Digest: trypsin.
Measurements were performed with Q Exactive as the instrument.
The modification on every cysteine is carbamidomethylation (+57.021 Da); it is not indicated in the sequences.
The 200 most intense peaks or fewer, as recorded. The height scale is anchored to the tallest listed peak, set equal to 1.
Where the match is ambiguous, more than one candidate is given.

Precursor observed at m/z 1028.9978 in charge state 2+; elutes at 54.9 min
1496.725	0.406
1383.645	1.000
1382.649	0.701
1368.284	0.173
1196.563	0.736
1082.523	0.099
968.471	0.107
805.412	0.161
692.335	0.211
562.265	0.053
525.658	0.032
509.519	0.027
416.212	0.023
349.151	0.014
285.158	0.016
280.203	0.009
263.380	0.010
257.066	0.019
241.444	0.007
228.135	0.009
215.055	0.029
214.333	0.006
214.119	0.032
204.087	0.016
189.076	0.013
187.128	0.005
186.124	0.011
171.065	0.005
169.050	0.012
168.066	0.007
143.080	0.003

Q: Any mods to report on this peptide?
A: No modifications to list.

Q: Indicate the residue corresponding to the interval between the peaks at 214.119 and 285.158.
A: The gap amounts to 71.039; the matching residue is alanine (A) at residue mass 71.037.

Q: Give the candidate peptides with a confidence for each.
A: {"NVANYLWNNYLGGQSTSR": 0.99}

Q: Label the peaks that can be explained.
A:
186.124: a2
214.119: b2
228.135: internal LGG
285.158: b3
349.151: internal ANY
562.265: b5
692.335: y7
805.412: y8
968.471: y9
1082.523: y10
1196.563: y11
1382.649: y12
1383.645: y12 M+1

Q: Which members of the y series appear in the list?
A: y7, y8, y9, y10, y11 and y12.

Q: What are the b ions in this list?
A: b2, b3 and b5.